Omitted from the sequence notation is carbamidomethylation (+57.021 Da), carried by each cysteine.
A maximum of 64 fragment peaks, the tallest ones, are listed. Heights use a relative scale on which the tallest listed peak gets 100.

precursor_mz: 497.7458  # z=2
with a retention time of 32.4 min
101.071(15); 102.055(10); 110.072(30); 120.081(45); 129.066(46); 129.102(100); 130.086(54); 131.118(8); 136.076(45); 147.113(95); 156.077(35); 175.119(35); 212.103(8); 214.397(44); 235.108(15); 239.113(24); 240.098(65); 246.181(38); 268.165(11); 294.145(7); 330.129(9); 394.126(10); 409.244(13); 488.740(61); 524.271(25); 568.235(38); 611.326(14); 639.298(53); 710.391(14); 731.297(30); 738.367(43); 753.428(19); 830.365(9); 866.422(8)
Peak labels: 129.102 [y1-18] | 147.113 [y1] | 240.098 [b2-17] | 488.740 [parent-18(2+)] | 130.086 [y1-17] | 639.298 [y5] | 136.076 [Imm-Y] | 738.367 [y6] | 246.181 [y2] | 568.235 [b5-18] | 731.297 [b6-18] | 524.271 [y4] | 239.113 [b2-18] | 101.071 [a1] | 409.244 [y3] | 394.126 [internal DDY] | 330.129 [internal VDD] | 830.365 [b7-18] | 866.422 [y7]
Candidates:
* QQVDDYVK 99%
PTMs: none; Molecular formula: C43H67N11O16; Monoisotopic mass: 993.4767 Da; Explained intensity: 68%; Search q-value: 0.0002; Organism: Mus musculus; Precursor neutral mass: 993.477 Da; Residues whose order the peaks leave open: none

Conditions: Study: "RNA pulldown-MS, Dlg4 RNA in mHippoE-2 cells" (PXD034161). Sample source (organism): Mus musculus. Experimental condition: strain: mHippoE-2; material: hippocampal cell line lysate; extract: RNA pulldown, streptavidin-agarose, biotin elution. Peptides were generated by digestion with trypsin. The instrument used was Q Exactive HF.